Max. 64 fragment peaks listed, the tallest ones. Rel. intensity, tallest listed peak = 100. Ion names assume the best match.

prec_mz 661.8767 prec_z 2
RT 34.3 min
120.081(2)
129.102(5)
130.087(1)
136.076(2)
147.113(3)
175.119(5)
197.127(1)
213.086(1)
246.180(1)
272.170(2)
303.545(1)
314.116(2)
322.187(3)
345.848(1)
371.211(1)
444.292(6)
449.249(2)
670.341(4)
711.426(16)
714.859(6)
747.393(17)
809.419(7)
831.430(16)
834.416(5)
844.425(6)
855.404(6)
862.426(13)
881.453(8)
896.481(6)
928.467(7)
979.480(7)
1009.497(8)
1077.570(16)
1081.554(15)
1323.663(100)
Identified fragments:
- 147.113: y1
- 246.180: y2
- 896.481: y7
- 1081.554: y9
- 831.430: b7
- 1077.570: b9
- 129.102: y1-H2O
- 130.087: y1-NH3
- 120.081: imm. F
Hits:
#1 KLGQFQEFVVK 99%
Monoisotopic mass: 1321.7394 Da
Precursor mass error: -0.4 ppm
Share of listed intensity explained: 22%
Stretches of unproven order: K1-L2, G3-Q4, F5-E7, F8-V9

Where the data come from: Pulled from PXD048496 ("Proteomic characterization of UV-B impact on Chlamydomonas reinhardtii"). The specimen is from Chlamydomonas reinhardtii. Recorded for this sample: material: cells, membrane-enriched pellet; treatment: UV-B; time: 16 h; medium: High Salt Medium. Digestion: trypsin. The data come from Q Exactive HF.